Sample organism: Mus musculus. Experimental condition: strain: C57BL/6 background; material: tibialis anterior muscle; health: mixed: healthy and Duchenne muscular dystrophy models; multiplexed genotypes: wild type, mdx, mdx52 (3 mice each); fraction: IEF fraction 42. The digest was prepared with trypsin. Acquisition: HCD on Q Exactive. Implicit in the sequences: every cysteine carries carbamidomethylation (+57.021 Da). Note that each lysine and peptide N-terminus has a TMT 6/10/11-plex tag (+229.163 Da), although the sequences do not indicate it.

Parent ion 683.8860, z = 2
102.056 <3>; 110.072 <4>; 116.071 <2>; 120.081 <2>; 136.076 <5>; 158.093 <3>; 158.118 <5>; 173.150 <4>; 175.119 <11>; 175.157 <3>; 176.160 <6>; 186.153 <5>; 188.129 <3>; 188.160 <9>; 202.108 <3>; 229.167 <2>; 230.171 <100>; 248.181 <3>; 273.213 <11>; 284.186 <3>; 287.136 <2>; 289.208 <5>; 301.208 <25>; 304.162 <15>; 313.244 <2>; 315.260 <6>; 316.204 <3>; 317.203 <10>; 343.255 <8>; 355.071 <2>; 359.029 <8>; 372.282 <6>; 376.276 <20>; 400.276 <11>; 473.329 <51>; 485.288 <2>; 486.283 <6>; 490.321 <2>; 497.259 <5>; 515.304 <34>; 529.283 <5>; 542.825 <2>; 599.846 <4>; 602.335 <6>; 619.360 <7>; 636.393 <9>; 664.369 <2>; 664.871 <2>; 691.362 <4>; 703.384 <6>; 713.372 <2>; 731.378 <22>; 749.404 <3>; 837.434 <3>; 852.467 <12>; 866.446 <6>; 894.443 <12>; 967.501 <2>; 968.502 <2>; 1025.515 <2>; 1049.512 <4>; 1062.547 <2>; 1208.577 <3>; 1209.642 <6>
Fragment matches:
102.056	imm E
136.076	imm Y
230.171	tag ion
273.213	a1
301.208	b1
372.282	a2
376.276	y1
400.276	b2
473.329	y2
515.304	b3
602.335	b4
619.360	y3-17
636.393	y3
703.384	a5
713.372	b5-18
731.378	b5
852.467	y5
866.446	a6
894.443	b6
967.501	y6
968.502	y6 isotope
Best hit: AVDSEYPK (confidence 99%)
Calculated mass: 1365.7546 Da
Explained intensity: 65%
Bond coverage: 7 of 7
Species: Mus musculus
Measured neutral mass: 1365.757 Da
Residues the ladder does not order: none